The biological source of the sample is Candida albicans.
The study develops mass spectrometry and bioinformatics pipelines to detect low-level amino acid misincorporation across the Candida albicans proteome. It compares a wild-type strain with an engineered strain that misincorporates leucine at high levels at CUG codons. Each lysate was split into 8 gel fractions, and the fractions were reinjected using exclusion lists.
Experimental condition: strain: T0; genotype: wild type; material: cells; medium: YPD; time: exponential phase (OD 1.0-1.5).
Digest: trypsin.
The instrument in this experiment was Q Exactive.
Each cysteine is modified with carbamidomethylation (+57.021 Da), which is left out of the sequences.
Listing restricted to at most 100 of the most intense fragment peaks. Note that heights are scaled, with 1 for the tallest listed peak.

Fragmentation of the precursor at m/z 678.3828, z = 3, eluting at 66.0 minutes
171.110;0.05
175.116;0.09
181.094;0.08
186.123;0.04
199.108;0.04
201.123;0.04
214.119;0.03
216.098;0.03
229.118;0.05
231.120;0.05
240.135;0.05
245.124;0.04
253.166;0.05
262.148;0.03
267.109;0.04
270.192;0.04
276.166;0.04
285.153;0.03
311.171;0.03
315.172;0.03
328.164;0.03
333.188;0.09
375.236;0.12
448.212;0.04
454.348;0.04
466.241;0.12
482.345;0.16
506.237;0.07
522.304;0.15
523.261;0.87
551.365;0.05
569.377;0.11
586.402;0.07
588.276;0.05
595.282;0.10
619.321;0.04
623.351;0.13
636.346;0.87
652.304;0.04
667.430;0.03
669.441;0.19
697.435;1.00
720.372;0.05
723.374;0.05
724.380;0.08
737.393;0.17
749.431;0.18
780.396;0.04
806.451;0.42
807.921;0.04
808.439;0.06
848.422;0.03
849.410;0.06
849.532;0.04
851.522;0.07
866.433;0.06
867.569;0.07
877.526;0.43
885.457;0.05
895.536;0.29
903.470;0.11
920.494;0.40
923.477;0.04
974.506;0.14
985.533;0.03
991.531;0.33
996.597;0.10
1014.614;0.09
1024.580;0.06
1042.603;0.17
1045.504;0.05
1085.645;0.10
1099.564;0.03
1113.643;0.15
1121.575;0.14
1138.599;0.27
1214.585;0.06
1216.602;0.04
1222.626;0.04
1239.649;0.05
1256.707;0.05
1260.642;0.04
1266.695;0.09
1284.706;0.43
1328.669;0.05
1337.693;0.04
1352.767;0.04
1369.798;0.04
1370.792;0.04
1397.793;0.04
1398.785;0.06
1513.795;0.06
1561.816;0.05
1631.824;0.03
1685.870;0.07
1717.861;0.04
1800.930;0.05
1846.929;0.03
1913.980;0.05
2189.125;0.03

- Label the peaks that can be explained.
  m/z 175.12: y1 +R
m/z 262.15: y2 +S
m/z 466.24: y4 +GF
m/z 523.26: y5 +G
m/z 636.35: y6 +I
m/z 749.43: y7 +L
m/z 806.45: y8 +G
m/z 920.49: y9 +N
m/z 991.53: y10 +A
m/z 1138.60: y11 +F
m/z 1239.65: y12 +T
m/z 270.19: b2 +IR
m/z 482.35: b4 +LV
m/z 569.38: b5 +S
m/z 697.44: b6 +Q
m/z 895.54: b8 +PT
m/z 1042.60: b9 +F
m/z 1113.64: b10 +A
m/z 1284.71: b12 +NG
m/z 1397.79: b13 +L
m/z 245.12: y2-NH3
m/z 506.24: y5-NH3
m/z 619.32: y6-NH3
m/z 903.47: y9-NH3
m/z 974.51: y10-NH3
m/z 1121.58: y11-NH3
m/z 1222.63: y12-NH3
m/z 253.17: b2-NH3
m/z 551.37: b5-H2O
m/z 877.53: b8-H2O
m/z 1266.70: b12-H2O
m/z 454.35: a4
m/z 669.44: a6
m/z 1014.61: a9
m/z 1085.65: a10
m/z 1256.71: a12
m/z 1369.80: a13
m/z 199.11: int PT
m/z 216.10: int SQ
m/z 588.28: int PTFANG
m/z 1370.79: a13 isotope
m/z 1398.79: b13 isotope

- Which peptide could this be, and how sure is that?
  IRLVSQPTFANGLIGGFSR, 0.99

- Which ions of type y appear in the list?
  y1, y2, y4, y5, y6, y7, y8, y9, y10, y11 and y12.

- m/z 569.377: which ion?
  The m/z 569.377 peak is b5, meaning the first 5 residues (IRLVS), charge 1+.

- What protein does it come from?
  Mitochondrial thiamine pyrophosphate carrier 1 (MIR1, Q5AP79), residues 141 to 159.

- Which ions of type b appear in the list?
  b2, b4, b5, b6, b8, b9, b10, b12 and b13.